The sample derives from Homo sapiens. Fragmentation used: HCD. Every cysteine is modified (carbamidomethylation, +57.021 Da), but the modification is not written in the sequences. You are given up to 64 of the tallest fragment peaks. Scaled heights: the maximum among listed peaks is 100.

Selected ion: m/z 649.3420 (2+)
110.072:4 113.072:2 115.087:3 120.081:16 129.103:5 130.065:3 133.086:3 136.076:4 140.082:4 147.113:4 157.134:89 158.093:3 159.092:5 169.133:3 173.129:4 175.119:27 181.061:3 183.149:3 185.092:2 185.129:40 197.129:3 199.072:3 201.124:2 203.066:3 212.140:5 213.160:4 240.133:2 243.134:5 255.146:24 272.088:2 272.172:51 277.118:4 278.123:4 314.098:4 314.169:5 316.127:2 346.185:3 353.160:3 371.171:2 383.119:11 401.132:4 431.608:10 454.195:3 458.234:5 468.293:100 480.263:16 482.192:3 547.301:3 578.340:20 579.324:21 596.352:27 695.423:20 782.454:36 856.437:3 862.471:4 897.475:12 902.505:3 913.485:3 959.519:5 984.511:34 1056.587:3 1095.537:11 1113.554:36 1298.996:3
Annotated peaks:
- 175.119: y1
- 272.172: y2
- 468.293: y4
- 596.352: y5
- 695.423: y6
- 782.454: y7
- 897.475: y8
- 984.511: y9
- 1113.554: y10
- 185.129: b2
- 314.169: b3
- 158.093: y1-NH3
- 255.146: y2-NH3
- 579.324: y5-NH3
- 1095.537: y10-H2O
- 157.134: a2
- 169.133: internal PV-CO
- 197.129: internal PV
- 203.066: internal SD
- 243.134: internal IE
Sequence: AIESDSVQPVPR
Est. probability: 99%
Modifications: none
Calculated monoisotopic mass: 1296.6674 Da
Precursor mass error: +1.6 ppm
Explained intensity: 73%
Protein match: Beta-Ala-His dipeptidase (CNDP1, Q96KN2)
Residues: 58-69